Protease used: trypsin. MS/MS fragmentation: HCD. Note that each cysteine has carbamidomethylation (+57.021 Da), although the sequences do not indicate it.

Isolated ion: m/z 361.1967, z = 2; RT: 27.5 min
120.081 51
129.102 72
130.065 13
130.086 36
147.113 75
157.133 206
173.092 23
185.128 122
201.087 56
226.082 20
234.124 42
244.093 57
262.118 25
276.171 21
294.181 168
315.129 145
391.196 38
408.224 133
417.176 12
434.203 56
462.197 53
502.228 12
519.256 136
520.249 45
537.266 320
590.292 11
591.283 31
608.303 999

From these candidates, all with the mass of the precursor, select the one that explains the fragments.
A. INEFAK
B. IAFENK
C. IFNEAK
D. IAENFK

D = IAENFK. Matched b and y ion counts: 2 for A, 4 for B, 2 for C and 6 for D.

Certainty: 99%
Interpreted peaks: 120.08 = F immonium, 129.10 = y1-H2O, 130.09 = y1-NH3, 147.11 = y1, 157.13 = a2, 173.09 = internal AE-CO, 185.13 = b2, 201.09 = internal AE, 226.08 = internal EN-H2O, 234.12 = internal NF-CO, 244.09 = internal EN, 262.12 = internal NF, 276.17 = y2-H2O, 294.18 = y2, 315.13 = internal AEN, 391.20 = y3-NH3, 408.22 = y3, 462.20 = internal AENF, 519.26 = y4-H2O, 537.27 = y4, 590.29 = y5-H2O, 608.30 = y5